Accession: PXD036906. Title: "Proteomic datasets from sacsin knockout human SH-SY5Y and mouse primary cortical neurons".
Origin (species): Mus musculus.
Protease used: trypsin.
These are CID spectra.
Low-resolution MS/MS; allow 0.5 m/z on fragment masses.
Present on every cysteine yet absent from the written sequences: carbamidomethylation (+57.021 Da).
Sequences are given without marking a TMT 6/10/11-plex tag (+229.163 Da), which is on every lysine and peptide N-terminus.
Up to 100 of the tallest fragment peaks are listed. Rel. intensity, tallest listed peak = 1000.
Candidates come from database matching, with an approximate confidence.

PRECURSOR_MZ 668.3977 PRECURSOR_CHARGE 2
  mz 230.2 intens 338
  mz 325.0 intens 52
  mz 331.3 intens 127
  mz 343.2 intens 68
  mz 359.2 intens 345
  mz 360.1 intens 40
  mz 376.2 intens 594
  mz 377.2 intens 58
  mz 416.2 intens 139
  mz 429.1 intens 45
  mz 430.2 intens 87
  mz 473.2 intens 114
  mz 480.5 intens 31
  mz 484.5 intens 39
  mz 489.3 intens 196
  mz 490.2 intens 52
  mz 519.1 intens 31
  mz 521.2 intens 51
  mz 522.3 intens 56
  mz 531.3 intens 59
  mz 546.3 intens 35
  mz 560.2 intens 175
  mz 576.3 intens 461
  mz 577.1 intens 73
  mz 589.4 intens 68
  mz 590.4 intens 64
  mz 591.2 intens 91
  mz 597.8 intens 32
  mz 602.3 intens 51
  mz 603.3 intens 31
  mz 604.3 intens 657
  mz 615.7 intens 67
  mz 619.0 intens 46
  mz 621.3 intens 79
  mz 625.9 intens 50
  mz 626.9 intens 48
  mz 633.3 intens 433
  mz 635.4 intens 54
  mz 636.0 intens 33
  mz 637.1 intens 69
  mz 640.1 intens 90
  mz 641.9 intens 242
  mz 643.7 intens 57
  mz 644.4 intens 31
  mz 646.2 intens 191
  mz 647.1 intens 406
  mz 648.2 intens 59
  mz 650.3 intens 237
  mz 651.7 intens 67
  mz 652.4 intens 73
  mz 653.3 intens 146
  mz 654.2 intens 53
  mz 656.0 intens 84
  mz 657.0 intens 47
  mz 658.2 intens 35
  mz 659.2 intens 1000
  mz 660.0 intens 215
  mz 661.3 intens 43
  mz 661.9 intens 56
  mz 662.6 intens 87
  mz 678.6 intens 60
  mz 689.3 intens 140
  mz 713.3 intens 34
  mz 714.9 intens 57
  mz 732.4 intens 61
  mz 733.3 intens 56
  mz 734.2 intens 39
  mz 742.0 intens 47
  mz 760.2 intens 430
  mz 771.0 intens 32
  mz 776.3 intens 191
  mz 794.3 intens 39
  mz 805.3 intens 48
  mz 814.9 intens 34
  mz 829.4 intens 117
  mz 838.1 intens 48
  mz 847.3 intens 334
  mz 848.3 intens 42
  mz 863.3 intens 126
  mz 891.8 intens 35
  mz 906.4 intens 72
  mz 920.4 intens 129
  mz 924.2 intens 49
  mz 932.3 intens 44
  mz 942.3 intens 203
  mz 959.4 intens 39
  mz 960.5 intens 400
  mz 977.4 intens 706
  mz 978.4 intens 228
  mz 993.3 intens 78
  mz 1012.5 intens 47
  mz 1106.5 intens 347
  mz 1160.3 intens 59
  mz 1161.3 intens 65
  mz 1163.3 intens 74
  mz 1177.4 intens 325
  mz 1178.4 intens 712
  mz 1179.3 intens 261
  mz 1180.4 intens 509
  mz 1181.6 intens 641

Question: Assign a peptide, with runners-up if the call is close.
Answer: EGGSSLSIK - very high

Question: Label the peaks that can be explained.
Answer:
376.2 → y1+
576.3 → y3+
689.3 → y4+
776.3 → y5+
863.3 → y6+
920.4 → y7+
977.4 → y8+
359.2 → b1+
416.2 → b2+
473.2 → b3+
560.2 → b4+
647.1 → b5+
760.2 → b6+
847.3 → b7+
960.5 → b8+
959.4 → y8-H2O+
829.4 → b7-H2O+
942.3 → b8-H2O+
331.3 → a1+
489.3 → y2+ or y8++
659.2 → prec-H2O++
360.1 → b1+ isotope
377.2 → y1+ isotope
577.1 → y3+ isotope
648.2 → b5+ isotope
848.3 → b7+ isotope
978.4 → y8+ isotope

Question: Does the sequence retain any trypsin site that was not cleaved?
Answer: Count: 0.